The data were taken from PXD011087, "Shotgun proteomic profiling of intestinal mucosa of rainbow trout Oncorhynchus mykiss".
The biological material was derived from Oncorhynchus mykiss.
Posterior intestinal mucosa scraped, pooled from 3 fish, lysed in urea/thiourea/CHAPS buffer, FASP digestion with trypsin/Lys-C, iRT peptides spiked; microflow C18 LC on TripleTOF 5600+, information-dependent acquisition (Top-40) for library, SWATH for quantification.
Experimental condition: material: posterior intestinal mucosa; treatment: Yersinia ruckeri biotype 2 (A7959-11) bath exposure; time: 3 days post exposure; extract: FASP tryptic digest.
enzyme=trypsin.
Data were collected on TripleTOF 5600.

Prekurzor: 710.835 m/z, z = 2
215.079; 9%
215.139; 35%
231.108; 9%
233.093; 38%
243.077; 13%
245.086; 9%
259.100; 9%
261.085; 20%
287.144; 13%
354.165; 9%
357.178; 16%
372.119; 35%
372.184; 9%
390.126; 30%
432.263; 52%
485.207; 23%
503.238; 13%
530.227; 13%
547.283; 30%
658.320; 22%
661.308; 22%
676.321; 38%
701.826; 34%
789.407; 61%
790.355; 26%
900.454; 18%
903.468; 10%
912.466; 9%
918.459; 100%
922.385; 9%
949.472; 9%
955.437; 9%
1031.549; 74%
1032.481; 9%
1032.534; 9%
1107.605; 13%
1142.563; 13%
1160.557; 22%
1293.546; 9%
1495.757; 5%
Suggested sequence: EMELELEDERK, probability 99%
Elemental formula: C58H97N15O24S
Calculated monoisotopic mass: 1419.6552 Da
Bonds covered: 7 of 10
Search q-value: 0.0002
Peak assignments:
918.459,y7
1031.549,y8
789.407,y6
432.263,y3
233.093,a2
676.321,y5
372.119,b3-18
701.826,precursor-18^2
547.283,y4
390.126,b3
485.207,b4-18
658.320,y5-18
1160.557,y9
261.085,b2
900.454,y7-18
243.077,b2-18
1142.563,y9-18